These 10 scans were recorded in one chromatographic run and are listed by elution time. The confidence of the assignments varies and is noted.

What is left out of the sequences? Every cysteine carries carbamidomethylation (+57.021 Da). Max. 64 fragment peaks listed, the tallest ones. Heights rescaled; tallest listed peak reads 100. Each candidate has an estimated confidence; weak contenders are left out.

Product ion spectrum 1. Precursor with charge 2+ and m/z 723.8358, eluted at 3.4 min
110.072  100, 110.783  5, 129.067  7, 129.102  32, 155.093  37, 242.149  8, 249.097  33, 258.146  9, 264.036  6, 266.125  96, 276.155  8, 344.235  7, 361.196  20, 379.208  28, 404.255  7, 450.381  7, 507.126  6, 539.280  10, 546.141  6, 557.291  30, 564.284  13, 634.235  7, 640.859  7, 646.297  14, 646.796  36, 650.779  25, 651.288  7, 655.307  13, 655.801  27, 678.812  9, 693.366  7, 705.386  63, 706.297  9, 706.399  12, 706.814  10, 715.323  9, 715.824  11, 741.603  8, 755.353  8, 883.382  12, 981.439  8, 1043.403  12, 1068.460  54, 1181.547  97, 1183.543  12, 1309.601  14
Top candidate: HQISSSNECKEK 0.99
Neutral mass: 1445.657 Da; Order not fixed by the main ion series: S5-E8
Peak annotations: y2 276.155, y3 404.255, y4 564.284, y8 981.439, y9 1068.460, y10 1181.547, y11 1309.601, y11++ 655.307, b2 266.125, b3 379.208, b8 883.382, b9 1043.403, b11++ 650.779, y1-H2O 129.102, y2-H2O 258.146, y11-H2O++ 646.297, y11-NH3++ 646.796, b2-NH3 249.097, b3-H2O 361.196, prec-NH3++ 715.323, internal-QI 242.149, Imm-H 110.072, prec-NH3++ 13C 715.824

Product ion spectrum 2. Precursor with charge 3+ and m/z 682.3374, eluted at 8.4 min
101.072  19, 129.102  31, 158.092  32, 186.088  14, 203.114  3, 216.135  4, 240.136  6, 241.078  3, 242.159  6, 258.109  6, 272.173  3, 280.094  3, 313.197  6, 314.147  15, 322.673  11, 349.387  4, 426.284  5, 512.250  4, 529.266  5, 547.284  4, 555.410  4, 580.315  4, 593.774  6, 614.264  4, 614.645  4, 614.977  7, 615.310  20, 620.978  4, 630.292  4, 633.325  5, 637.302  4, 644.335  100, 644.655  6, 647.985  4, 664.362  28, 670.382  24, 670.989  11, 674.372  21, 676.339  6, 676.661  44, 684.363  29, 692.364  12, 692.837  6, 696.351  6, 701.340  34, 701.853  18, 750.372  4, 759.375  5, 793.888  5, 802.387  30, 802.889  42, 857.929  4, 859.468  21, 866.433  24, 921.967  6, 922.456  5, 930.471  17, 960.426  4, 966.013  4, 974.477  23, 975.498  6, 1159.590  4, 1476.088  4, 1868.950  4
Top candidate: NAQKSNQN(+0.98)GKDSKPSSTPR 0.80 / NAQKSNQ(+0.98)NGKDSKPSSTPR 0.15
The doubt is over which residue is modified.
Neutral mass: 2043.990 Da
Peak annotations, assuming the first: y2 272.173, y5 547.284, y6 644.335, y6++ 322.673, y8 859.468, y9 974.477, y11 1159.590, y11++ 580.315, y13++ 701.853, y15++ 802.387, y16++ 866.433, y17++ 930.471, b2 186.088, b3 314.147, b5 529.266, b11++ 593.774, b12++ 637.302, b13++ 701.340, y14-NH3++ 750.372, y15-NH3++ 793.888, y16-NH3++ 857.929, y17-NH3++ 921.967, b5-NH3 512.250, b13-NH3++ 692.837, a2 158.092, prec-H2O+++ 676.339, prec-NH3+++ 676.661, internal-KS 216.135, Imm-Q 101.072, y15++ 13C 802.889

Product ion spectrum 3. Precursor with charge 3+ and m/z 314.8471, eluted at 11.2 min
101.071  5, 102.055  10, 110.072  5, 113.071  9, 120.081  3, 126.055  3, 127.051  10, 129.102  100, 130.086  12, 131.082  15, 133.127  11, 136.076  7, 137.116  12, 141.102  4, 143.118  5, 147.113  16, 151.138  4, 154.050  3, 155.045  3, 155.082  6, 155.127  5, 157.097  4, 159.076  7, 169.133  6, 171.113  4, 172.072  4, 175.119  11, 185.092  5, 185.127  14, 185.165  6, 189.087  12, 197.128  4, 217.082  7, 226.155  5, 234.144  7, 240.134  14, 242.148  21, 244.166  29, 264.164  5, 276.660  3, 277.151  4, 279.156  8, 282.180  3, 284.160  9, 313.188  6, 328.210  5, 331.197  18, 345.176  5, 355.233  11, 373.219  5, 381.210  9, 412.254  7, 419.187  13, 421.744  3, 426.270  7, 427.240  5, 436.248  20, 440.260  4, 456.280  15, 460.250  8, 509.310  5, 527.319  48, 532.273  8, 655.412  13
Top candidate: ASEKPVSPK 0.99
Neutral mass: 941.519 Da; Order not fixed by the main ion series: P5-V6
Peak annotations: y1 147.113, y2 244.166, y3 331.197, y5 527.319, y5++ 264.164, y6 655.412, y6++ 328.210, y8++ 436.248, b2 159.076, y1-H2O 129.102, y1-NH3 130.086, y2-H2O 226.155, y3-H2O 313.188, y3-H2O++ 157.097, y4-H2O 412.254, y5-H2O 509.310, y8-H2O++ 427.240, a2 131.082, internal-PVS 284.160, internal-SEK 345.176, Imm-E 102.055

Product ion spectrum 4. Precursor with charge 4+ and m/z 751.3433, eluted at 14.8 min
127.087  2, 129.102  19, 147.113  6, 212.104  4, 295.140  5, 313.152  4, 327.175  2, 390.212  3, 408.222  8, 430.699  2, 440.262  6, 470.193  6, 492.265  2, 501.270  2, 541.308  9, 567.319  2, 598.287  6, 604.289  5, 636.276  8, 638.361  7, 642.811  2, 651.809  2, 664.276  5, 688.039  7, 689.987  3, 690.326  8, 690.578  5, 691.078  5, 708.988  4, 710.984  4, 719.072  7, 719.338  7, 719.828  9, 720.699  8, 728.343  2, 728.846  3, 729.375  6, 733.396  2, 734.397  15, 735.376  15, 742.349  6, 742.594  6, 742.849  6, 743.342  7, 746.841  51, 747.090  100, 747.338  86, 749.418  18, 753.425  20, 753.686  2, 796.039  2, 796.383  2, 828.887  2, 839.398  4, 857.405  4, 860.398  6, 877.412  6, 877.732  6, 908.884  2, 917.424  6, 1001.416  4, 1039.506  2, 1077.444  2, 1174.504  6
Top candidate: EDKDEKKKGEDEDKGPPCGPVNCNEK 0.99
Neutral mass: 3001.344 Da; Order not fixed by the main ion series: E1-D2, D4-E5, G9-D11, E12-D13, K14-G15, N22-E25
Peak annotations: y1 147.113, y5 664.276, y7 860.398, y7++ 430.699, y8 917.424, y9 1077.444, y10 1174.504, y11++ 636.276, y13++ 728.846, y18++ 1001.416, y21+++ 796.039, y23+++ 877.412, y24++++ 690.326, b8++ 501.270, b11++ 651.809, b20+++ 747.338, y1-H2O 129.102, y13-H2O++ 719.828, b4-H2O 470.193, b8-H2O++ 492.265, b11-H2O++ 642.811, b14-H2O++ 828.887, b15-H2O++ 857.405, prec-H2O++++ 746.841, prec-NH3++++ 747.090, y24++++ 13C 690.578

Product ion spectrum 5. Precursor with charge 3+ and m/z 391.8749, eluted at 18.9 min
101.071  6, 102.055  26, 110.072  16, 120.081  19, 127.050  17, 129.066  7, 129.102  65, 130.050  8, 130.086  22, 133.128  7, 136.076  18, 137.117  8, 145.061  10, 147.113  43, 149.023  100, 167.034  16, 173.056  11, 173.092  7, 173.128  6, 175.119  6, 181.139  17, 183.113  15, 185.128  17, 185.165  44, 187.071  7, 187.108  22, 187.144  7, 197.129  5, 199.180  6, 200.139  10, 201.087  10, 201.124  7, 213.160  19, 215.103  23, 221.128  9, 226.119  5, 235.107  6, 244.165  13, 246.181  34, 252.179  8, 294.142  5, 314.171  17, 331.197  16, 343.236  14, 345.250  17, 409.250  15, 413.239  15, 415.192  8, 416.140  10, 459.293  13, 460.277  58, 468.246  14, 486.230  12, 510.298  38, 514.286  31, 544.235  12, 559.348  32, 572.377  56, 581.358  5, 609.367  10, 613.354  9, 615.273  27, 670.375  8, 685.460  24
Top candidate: AKN(+0.98)GGGEVDVVK 0.99
Neutral mass: 1172.603 Da; Order not fixed by the main ion series: A1-K2, N3-G6
Peak annotations: y1 147.113, y2 246.181, y3 345.250, y3++ 173.128, y4 460.277, y5 559.348, b2 200.139, b6 486.230, b7 615.273, b9++ 415.192, y1-H2O 129.102, y1-NH3 130.086, y6-H2O 670.375, b2-NH3 183.113, b6-NH3++ 235.107, internal-VDV 314.171, internal-VDVV 413.239, Imm-E 102.055

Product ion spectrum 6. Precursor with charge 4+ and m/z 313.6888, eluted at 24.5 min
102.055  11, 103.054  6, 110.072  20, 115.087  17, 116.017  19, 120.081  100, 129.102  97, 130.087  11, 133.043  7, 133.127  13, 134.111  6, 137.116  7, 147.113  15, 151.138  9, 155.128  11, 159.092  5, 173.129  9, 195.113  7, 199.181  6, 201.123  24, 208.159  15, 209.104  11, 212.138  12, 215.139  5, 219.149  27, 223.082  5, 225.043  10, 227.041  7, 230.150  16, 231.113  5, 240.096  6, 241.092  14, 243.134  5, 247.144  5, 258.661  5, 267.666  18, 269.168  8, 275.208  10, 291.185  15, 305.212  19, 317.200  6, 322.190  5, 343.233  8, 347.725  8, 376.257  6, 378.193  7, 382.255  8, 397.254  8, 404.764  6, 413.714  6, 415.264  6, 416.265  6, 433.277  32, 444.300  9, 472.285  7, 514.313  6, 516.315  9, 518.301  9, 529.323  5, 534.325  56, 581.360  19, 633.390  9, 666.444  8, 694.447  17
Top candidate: TKIEFVTGTKK 0.99
Neutral mass: 1250.726 Da; Order not fixed by the main ion series: T1-K2, E4-F5
Peak annotations: y1 147.113, y2 275.208, y3 376.257, y4 433.277, y5 534.325, y5++ 267.666, y6 633.390, y6++ 317.200, b2 230.150, b3 343.233, y1-H2O 129.102, y1-NH3 130.087, y4-H2O 415.264, y5-H2O 516.315, y5-H2O++ 258.661, b2-H2O 212.138, internal-KIEF 518.301, Imm-E 102.055, Imm-F 120.081

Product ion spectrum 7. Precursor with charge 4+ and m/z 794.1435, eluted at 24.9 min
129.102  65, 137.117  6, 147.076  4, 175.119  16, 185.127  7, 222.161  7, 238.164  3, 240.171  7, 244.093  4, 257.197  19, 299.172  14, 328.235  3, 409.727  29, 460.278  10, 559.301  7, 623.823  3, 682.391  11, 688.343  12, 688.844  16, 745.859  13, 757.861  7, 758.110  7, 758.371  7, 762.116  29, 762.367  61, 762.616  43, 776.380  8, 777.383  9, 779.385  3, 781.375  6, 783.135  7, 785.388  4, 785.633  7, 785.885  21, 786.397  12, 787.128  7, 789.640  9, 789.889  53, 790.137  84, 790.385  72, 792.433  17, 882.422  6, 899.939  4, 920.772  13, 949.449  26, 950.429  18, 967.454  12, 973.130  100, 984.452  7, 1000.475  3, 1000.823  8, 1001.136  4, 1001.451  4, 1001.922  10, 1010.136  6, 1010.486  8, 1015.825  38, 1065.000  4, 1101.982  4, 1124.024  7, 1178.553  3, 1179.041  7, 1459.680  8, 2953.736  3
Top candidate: KKASNGNARPETVTNDDEEALDEETKRR 0.90
Neutral mass: 3172.545 Da; Order not fixed by the main ion series: S4-N5, G6-R9, P10-D16, A20-D22, E23-R27
Peak annotations: y1 175.119, y6++ 409.727, y9++ 559.301, y10++ 623.823, y11++ 688.343, y12++ 745.859, y19++ 1124.024, y23+++ 882.422, y25+++ 949.449, y26+++ 973.130, y27+++ 1015.825, y27++++ 762.116, b2 257.197, b2++ 129.102, b3 328.235, b17++ 899.939, b22++ 1178.553, b27+++ 1000.475, b2-NH3 240.171, prec-H2O++++ 789.640, prec-NH3++++ 789.889, internal-AL 185.127, y11++ 13C 688.844, y27++++ 13C 762.367, y27++++ 13C2 762.616, prec-NH3++++ 13C 790.137, prec-NH3++++ 13C2 790.385

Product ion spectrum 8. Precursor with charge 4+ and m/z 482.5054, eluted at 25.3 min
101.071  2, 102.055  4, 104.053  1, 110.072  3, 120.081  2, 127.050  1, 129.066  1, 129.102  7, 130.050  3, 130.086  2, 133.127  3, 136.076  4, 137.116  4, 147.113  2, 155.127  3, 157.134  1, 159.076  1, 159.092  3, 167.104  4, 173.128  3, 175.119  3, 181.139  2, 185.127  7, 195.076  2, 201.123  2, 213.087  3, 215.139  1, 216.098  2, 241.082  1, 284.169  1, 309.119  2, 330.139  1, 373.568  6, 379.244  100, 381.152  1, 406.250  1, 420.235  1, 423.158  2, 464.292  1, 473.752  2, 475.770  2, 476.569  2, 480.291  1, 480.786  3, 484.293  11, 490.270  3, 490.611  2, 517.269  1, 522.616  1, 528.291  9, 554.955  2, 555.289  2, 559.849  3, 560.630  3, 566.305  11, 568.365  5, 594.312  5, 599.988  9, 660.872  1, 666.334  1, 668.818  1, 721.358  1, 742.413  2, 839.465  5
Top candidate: (+42.01)-STNNMSDPRRPNKVLR 0.65
Neutral mass: 1925.992 Da
Peak annotations: y1 175.119, y9++ 568.365, y9+++ 379.244, y13+++ 528.291, y14+++ 566.305, y15+++ 599.988, b1 130.050, y9-NH3++ 559.849, y11-NH3++ 660.872, b2-H2O 213.087, a1 102.055, internal-TN 216.098, internal-TNN 330.139, Imm-M 104.053

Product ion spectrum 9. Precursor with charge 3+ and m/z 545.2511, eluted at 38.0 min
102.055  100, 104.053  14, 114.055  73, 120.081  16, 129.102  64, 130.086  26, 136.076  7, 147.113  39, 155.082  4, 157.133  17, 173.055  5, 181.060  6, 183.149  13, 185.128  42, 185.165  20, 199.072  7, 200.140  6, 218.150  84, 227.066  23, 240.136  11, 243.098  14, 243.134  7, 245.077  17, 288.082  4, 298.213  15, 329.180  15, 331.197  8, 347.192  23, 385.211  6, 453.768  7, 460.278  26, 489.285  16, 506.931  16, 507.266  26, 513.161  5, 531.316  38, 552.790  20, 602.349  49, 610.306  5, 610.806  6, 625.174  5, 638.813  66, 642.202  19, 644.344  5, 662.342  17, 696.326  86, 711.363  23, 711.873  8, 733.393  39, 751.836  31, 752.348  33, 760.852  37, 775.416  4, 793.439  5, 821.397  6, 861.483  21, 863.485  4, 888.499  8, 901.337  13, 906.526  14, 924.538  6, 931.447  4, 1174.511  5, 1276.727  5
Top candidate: (+43.01)-AENGDNEKMAALEAK 0.90
Neutral mass: 1632.731 Da; Order not fixed by the main ion series: A1-N3, N6-E7
Peak annotations: y1 147.113, y2 218.150, y3 347.192, y4 460.278, y5 531.316, y6 602.349, y7 733.393, y8 861.483, y10++ 552.790, y11++ 610.306, y12++ 638.813, y1-H2O 129.102, y1-NH3 130.086, y2-H2O 200.140, y3-H2O 329.180, y14-NH3++ 751.836, b5-NH3 513.161, internal-AALE 385.211, Imm-E 102.055, Imm-M 104.053, y11++ 13C 610.806

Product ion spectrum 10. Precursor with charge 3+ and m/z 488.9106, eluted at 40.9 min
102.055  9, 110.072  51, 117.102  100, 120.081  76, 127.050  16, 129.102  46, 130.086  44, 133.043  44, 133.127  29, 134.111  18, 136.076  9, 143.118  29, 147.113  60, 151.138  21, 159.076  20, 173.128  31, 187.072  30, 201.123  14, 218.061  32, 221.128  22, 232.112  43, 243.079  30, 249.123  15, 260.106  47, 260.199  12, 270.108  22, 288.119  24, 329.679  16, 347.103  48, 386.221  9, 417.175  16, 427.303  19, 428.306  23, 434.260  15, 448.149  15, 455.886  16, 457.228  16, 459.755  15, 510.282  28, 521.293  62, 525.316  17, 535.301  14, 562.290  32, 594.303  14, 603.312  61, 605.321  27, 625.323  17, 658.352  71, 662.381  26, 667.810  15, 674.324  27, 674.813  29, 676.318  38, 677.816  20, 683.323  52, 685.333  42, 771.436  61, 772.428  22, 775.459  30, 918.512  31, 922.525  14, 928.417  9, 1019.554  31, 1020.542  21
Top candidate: VCGETFLHSSSLK 0.99
Neutral mass: 1463.710 Da; Order not fixed by the main ion series: G3-E4
Peak annotations: y1 147.113, y2 260.199, y4 434.260, y5 521.293, y6 658.352, y6++ 329.679, y7 771.436, y7++ 386.221, y8 918.512, y8++ 459.755, y9 1019.554, y9++ 510.282, y11++ 603.312, y12++ 683.323, y12+++ 455.886, b2 260.106, y1-H2O 129.102, y1-NH3 130.086, y11-H2O++ 594.303, y12-H2O++ 674.324, y12-NH3++ 674.813, a2 232.112, internal-GE-CO 159.076, internal-SL-CO 173.128, internal-GE 187.072, internal-SL 201.123, internal-CG 218.061, internal-TF-CO 221.128, internal-TF 249.123, internal-GET-H2O 270.108, internal-GET 288.119, internal-CGE 347.103, internal-CGET 448.149, Imm-E 102.055, Imm-H 110.072, Imm-F 120.081, Imm-C(cam) 133.043

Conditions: Derived from Homo sapiens. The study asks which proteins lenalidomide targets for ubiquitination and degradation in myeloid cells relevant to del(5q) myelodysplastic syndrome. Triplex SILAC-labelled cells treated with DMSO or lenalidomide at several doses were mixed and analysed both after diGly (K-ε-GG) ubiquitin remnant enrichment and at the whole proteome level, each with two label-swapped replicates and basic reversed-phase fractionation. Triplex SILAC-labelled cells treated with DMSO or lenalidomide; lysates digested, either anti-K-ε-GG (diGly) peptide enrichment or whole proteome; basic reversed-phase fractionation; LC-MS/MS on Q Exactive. Sample details: extract: whole proteome; method: triplex SILAC (light/medium/heavy), basic reversed-phase fractionation, Q Exactive; silac mix: light lenalidomide 1 uM, medium lenalidomide 10 uM, heavy DMSO; fraction: 05. Digestion of the proteins employed trypsin. Dissociation method: HCD.